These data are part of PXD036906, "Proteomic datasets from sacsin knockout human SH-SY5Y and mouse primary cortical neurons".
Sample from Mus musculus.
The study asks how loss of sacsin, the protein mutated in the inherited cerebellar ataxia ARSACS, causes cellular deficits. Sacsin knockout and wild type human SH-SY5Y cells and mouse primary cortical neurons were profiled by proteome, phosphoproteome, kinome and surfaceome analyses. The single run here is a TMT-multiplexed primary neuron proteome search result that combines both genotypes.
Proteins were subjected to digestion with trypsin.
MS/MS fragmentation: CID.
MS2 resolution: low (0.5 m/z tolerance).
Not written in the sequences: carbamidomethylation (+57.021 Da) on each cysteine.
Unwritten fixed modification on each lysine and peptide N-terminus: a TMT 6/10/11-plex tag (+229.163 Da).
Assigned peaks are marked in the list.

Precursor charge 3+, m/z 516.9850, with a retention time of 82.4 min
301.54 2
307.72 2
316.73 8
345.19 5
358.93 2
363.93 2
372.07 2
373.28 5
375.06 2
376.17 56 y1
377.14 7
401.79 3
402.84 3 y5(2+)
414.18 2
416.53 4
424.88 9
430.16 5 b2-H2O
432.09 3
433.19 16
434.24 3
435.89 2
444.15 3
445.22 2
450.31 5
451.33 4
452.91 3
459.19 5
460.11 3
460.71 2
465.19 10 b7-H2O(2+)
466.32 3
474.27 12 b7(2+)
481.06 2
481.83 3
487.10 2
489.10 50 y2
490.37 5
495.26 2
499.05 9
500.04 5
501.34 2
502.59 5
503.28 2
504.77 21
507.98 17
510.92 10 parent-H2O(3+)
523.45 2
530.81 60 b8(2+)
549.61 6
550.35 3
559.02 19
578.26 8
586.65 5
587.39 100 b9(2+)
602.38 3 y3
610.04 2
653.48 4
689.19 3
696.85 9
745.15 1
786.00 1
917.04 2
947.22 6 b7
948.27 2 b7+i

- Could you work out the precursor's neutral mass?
  1547.933 Da, found by subtracting 1.00728 from the m/z and multiplying the difference by 3.

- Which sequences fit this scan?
  FAPTVSDLLK
Certainty: 99%